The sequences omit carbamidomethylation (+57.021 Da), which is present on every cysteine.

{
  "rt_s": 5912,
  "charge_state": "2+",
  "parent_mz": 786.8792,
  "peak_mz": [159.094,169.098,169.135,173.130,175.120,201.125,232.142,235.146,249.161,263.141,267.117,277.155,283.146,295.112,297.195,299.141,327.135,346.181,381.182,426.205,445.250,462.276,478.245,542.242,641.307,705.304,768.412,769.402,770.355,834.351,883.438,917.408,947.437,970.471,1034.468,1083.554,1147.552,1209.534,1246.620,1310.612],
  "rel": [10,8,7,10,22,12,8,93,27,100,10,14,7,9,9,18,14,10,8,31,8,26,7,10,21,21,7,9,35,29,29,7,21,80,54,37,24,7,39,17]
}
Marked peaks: 175.120 (y(1)); 232.142 (y(2)); 542.242 (y(4)); 705.304 (y(5)); 834.351 (y(6)); 947.437 (y(7)); 1034.468 (y(8)); 1147.552 (y(9)); 1310.612 (y(10)); 263.141 (b(2)); 426.205 (b(3)); 478.245 (y(4)-CH4SO); 641.307 (y(5)-CH4SO); 770.355 (y(6)-CH4SO); 883.438 (y(7)-CH4SO); 970.471 (y(8)-CH4SO); 1083.554 (y(9)-CH4SO); 1246.620 (y(10)-CH4SO); 235.146 (a(2)); 173.130 (LS-CO internal); 201.125 (LS internal); 249.161 (YL-CO internal); 277.155 (YL internal); 299.141 (YY-CO internal); 327.135 (YY internal)
Call: VYYLSLEYYM[Oxidation]GR (99%)
Modified residues: oxidation on M10
Chemical formula: C74H105N15O21S
Calculated monoisotopic mass: 1571.7330 Da
Precursor mass error: +6.9 ppm
Explained intensity: 84%
Bond coverage: 9 of 11
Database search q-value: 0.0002
Protein match: Alpha-1,4 glucan phosphorylase (100144545, B2CMB5)
Taxon: Bombyx mori
Measured neutral mass: 1571.744 Da
Order not shown by the fragments: V1-Y2, Y9-M10

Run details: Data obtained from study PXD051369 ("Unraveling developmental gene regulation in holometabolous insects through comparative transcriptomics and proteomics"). The sample was sourced from Bombyx mori. The sample: material: whole animal; time: egg, freshly laid (white); stage: egg. Peptides were produced with trypsin as the protease. For these measurements the instrument was Orbitrap Exploris 480 and fragmentation was done by HCD.